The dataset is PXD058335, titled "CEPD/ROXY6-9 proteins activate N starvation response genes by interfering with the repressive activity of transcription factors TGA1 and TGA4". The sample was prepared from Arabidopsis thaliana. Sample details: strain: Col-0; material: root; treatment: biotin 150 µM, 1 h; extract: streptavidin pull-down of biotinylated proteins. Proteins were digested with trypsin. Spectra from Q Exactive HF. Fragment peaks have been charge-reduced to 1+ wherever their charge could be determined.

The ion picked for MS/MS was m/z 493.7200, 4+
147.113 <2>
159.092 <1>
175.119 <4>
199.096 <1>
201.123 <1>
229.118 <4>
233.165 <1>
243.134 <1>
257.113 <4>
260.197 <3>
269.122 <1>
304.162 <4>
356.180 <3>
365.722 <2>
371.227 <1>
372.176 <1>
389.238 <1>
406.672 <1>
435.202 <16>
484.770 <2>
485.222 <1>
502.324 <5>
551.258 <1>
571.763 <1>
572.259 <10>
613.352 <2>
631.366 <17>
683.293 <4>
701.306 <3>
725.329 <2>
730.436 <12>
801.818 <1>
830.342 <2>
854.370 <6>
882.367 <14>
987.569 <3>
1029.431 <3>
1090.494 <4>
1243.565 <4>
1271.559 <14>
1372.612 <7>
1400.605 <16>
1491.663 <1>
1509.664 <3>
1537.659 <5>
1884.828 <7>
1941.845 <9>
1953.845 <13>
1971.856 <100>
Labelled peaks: imm. W 159.092, y1 175.119, y2 304.162, b4 371.227, internal LEE 372.176, y6-18(2+) 406.672, y3 435.202, y4 572.259, y5-18 683.293, y5 701.306, y6 830.342, a8 854.370, b8 882.367, b9 1029.431, y8 1090.494, a11 1243.565, b11 1271.559, a12 1372.612, b12 1400.605, a13 1509.664, b13 1537.659, y15 1884.828, p 1971.856
Candidate: SGLLASWEFLEEHMER with a calcium ion in place of two protons (+37.947 Da); the site is not settled
Posterior probability: 90%
Protein's organism: Arabidopsis thaliana
Measured neutral mass: 1970.851 Da